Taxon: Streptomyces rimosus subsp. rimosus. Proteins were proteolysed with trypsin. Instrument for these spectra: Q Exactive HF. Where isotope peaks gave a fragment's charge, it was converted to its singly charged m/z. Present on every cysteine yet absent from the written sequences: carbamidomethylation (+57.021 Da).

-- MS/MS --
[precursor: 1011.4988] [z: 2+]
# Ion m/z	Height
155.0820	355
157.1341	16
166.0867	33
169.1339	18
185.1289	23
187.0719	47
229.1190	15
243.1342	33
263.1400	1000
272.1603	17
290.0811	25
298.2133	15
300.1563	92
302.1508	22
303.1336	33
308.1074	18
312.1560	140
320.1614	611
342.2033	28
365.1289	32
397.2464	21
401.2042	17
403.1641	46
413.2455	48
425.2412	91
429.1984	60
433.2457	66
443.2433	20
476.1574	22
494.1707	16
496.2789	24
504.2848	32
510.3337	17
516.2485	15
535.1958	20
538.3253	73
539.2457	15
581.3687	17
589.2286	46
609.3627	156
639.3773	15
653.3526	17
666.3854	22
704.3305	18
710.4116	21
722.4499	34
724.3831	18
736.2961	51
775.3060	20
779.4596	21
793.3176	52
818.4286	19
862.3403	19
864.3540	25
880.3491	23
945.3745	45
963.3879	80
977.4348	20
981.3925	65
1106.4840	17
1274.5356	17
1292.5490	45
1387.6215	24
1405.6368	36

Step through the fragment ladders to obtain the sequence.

The 2+ precursor at m/z 1011.4988 corresponds to a neutral mass of 2020.983 Da.

Here is the y series, read from the C-terminus and starting from water plus a proton (19.018):
y1 166.0867: +147.0689 = F
y2 263.1400: +97.0533 = P
y3 320.1614: +57.0214 = G
y4 433.2457: +113.0843 = L/I
y5 504.2848: +71.0391 = A
From the last y ion to the intact peptide (MH+): 1517.71 = an open gap

With a proton (1.007) as the starting point, the b ladder from the N-terminus reads:
b ion 187.0719: +186.0646 = possibly W, or A + D, or E + G
b ion 300.1563: +113.0844 = L/I
b ion 429.1984: +129.0421 = E
b ion 589.2286: +160.0302 = C(+57.02)
b ion 736.2961: +147.0675 = F
b ion 793.3176: +57.0215 = G
b ion 880.3491: +87.0315 = S
b ion 981.3925: +101.0434 = T
b ion 1292.5490: +311.1565 = an open gap
b ion 1405.6368: +113.0878 = L/I

From b 1405.6368, y 504.2848 and the neutral mass: 113.08 = L/I

Together the steps give [gap 186.0646]LECFGST[gap 311.1565]LLALGPF, with each open stretch written as its mass. Read L as L or I.

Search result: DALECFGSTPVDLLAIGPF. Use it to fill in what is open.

DA accounts for the 186.0646 gap (calc. 186.064).
PVD accounts for the 311.1565 gap (calc. 311.148).
Total: 2020.982 Da calculated, 2020.983 Da from the precursor.

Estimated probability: 0.99
Assignments:
155.0820	internal GP
157.1341	internal AL-CO
166.0867	y1
185.1289	internal AL
187.0719	b2
229.1190	internal DL
243.1342	internal LE
263.1400	y2
272.1603	a3
290.0811	internal EC
298.2133	internal LLA
300.1563	b3
302.1508	y3-H2O
308.1074	internal CF
312.1560	internal PVD
320.1614	y3
342.2033	internal DLL
365.1289	internal CFG
401.2042	a4
403.1641	internal LEC
425.2412	internal PVDL
429.1984	b4
433.2457	y4
494.1707	internal ECFG
504.2848	y5
538.3253	internal PVDLL
589.2286	b5
609.3627	internal PVDLLA
736.2961	b6
775.3060	b7-H2O
793.3176	b7
862.3403	b8-H2O
880.3491	b8
963.3879	b9-H2O
981.3925	b9
1274.5356	b12-H2O
1292.5490	b12
1387.6215	b13-H2O
1405.6368	b13